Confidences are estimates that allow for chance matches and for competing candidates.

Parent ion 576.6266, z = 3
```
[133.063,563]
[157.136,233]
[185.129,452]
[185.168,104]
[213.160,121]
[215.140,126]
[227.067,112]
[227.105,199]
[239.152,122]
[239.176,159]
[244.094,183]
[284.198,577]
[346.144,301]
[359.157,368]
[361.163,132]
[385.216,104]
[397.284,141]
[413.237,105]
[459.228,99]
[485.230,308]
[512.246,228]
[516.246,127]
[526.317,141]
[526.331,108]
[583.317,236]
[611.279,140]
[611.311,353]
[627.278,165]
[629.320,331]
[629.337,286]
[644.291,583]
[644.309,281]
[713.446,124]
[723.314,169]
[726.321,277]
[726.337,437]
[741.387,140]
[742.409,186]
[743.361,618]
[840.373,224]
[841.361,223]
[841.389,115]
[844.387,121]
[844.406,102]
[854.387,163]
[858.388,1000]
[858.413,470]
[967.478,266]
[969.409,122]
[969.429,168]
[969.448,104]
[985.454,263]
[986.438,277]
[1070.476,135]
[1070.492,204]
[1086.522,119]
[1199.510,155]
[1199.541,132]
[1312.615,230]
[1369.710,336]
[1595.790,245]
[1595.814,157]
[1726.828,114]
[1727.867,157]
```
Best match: LAVLECLQDVREPEN
Estimated confidence: 99%
Modified residues: none
Formula: C73H122N20O26S
Theoretical neutral mass: 1726.8560 Da
Share of listed intensity explained: 60%
Bond coverage: 11 of 14
Measured neutral mass: 1726.858 Da
Order not shown by the fragments: L1-A2, R11-E12, P13-E14
Annotation: y1 at 133.063; y3 at 359.157; y5 at 644.291; y6 at 743.361; y7 at 858.388; y8 at 986.438; b2 at 185.129; b3 at 284.198; b4 at 397.284; b5 at 526.317; b6 at 629.337; b7 at 742.409; b12 at 1369.710; b14 at 1595.814; y2-H2O at 244.094; y5-NH3 at 627.278; y6-NH3 at 726.337; y7-H2O at 840.373; y7-NH3 at 841.361; y8-NH3 at 969.429; b6-H2O at 611.311; b9-H2O at 967.478; a2 at 157.136; precursor at 1727.867; int. VL at 213.160; int. LEC at 346.144; int. VRE at 385.216; int. AVLE at 413.237; int. LECL at 459.228; int. REPE at 512.246

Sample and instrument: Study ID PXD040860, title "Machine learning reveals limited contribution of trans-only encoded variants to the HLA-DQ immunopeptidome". Origin (species): Homo sapiens. The sample: run type: fraction series; strain: IHW09084; material: HLA-homozygous B lymphoblastoid cells; medium: RPMI with 15% fetal bovine serum and sodium pyruvate; extract: HLA-DQ-bound peptides (SPVL3 antibody affinity eluate); fraction: RP-HPLC fraction 24. Digestion protocol: none (no protease). MS used: TripleTOF 5600.